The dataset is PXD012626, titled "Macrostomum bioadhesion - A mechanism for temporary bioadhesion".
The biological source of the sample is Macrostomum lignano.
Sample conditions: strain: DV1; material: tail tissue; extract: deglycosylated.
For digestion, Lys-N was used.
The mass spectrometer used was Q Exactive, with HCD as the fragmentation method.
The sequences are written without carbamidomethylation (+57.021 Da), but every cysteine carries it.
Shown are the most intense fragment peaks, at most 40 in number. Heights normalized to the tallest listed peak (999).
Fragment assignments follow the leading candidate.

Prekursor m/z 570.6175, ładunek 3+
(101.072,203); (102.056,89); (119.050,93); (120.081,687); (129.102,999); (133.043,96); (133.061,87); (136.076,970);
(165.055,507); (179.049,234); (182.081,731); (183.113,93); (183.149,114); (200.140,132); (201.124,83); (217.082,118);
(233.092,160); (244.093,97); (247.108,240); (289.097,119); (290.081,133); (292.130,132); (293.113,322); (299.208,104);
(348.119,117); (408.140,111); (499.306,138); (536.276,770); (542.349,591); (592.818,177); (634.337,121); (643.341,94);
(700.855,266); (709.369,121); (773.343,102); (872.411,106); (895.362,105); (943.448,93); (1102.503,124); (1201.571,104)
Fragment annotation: imm. Q at 101.07, imm. E at 102.06, imm. Y at 136.08, y_1 at 182.08, b_2-NH3 at 183.11, b_2 at 200.14, internal SE at 217.08, internal DQ at 244.09, y_2-H2O at 292.13, y_2-NH3 at 293.11, b_3 at 299.21, y_3-NH3 at 408.14, b_10++ at 536.28, b_11++ at 592.82, b_12-H2O++ at 634.34, b_12++ at 643.34, b_13++ at 700.86
Possible sequences:
1. KAVGSEDRLDITDQY: 0.99
Mods: none
Elemental formula: C72H116N20O28
Calculated mass: 1708.8268 Da
Cleavages seen: 7 of 14
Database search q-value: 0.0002
Order not fixed by the main ion series: K1-A2, G4-D10